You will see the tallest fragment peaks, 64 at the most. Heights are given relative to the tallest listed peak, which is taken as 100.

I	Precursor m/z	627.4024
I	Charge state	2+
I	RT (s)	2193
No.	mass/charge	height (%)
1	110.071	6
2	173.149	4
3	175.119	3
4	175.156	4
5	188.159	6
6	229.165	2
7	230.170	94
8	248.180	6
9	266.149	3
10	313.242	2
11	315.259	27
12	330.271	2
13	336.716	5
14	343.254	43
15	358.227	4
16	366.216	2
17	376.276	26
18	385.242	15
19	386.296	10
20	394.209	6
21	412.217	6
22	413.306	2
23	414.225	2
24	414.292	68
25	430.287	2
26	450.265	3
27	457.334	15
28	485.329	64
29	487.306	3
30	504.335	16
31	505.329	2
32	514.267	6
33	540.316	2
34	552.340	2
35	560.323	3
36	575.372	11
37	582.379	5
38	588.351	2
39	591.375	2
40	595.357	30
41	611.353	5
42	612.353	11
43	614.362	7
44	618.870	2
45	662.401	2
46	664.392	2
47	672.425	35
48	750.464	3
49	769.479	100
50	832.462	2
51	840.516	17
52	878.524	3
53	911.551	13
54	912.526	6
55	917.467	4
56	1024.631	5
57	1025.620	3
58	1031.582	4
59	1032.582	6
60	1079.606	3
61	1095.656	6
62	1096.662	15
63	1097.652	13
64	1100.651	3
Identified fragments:
376.28 y1
504.34 y2
575.37 y3
672.43 y4
336.72 y4 2+
769.48 y5
385.24 y5 2+
840.52 y6
911.55 y7
343.25 b1
414.29 b2
485.33 b3
582.38 b4
750.46 b6
878.52 b7
487.31 y2-NH3
315.26 a1
386.30 a2
457.33 a3
266.15 internal APP
394.21 internal PPAQ
230.17 tag ion
Proposed sequence: [TMT6plex]-LAAPPAQK[TMT6plex]
ID confidence: almost certain, 99%
PTMs: a TMT 6/10/11-plex tag on the N-terminus and a TMT 6/10/11-plex tag on K8
Elemental formula: C52[13C]8H102N12[15N]2O14
Calculated monoisotopic mass: 1252.7909 Da
Backbone bonds with an ion: 7 of 7
From protein: DNA polymerase delta subunit 3 (Pold3, Q9EQ28)
Position in protein: 273-280
Species: Mus musculus
Precursor neutral mass: 1252.790 Da
Residues the ladder does not order: none

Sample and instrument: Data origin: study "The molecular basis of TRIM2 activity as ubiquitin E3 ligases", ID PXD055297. Species listed for the study: Homo sapiens and Mus musculus. Sample conditions: method: TMT isobaric labelling, high pH reversed-phase fractionation, nanoLC-MS/MS DDA; fraction: fraction 3. The protease here was trypsin. Ion dissociation was performed by HCD.